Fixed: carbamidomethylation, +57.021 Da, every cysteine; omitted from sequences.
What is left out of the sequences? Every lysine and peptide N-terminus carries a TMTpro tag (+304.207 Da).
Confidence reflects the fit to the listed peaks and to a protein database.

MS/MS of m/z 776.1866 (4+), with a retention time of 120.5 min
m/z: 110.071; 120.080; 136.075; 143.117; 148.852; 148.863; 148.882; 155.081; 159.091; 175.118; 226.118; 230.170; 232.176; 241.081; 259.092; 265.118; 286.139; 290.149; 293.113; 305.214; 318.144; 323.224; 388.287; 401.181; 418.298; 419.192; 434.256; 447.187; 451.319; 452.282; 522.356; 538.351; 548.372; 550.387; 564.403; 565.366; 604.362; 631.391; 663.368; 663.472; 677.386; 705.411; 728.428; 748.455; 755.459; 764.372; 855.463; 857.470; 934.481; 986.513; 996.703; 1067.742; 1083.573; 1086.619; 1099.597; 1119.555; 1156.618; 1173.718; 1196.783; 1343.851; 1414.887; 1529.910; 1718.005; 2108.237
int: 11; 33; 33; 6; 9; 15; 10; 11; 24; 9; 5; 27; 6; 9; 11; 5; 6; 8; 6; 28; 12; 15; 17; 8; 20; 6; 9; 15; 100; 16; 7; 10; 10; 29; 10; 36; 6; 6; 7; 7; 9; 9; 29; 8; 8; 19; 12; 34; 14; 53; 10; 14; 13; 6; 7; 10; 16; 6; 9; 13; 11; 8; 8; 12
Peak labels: 451.319 y1; 996.703 y3; 1067.742 y4; 1196.783 y5; 1343.851 y6; 1414.887 y7; 1529.910 y8; 1718.005 y10; 663.368 y18^4+; 452.282 b1; 565.366 b2; 728.428 b3; 857.470 b4; 986.513 b5; 1099.597 b6; 1156.618 b7; 241.081 EE-H2O internal; 259.092 EE internal; 265.118 YE-CO internal; 286.139 GLD internal; 293.113 YE internal; 419.192 AFEA internal; 120.080 immonium F; 136.075 immonium Y; 305.214 whole tag
Candidate: FLYEELGLDSTDAFEALKK - confident, 99%
PTMs: only the fixed ones | Elemental formula: C125[13C]21H228N24[15N]6O42 | Matched intensity: 53% | Backbone bonds with an ion: 15 of 18 | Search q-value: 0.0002 | From protein: Prolyl endopeptidase-like (Prepl, Q8C167) | Species: Mus musculus | Precursor neutral mass: 3100.717 Da

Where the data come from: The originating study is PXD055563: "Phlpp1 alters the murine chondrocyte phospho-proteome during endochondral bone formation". Derived from Mus musculus. Recorded for this sample: material: chondrocytes; extract: total protein (unenriched); fraction: 09. The digest was prepared with trypsin. Instrument | Orbitrap Fusion Lumos.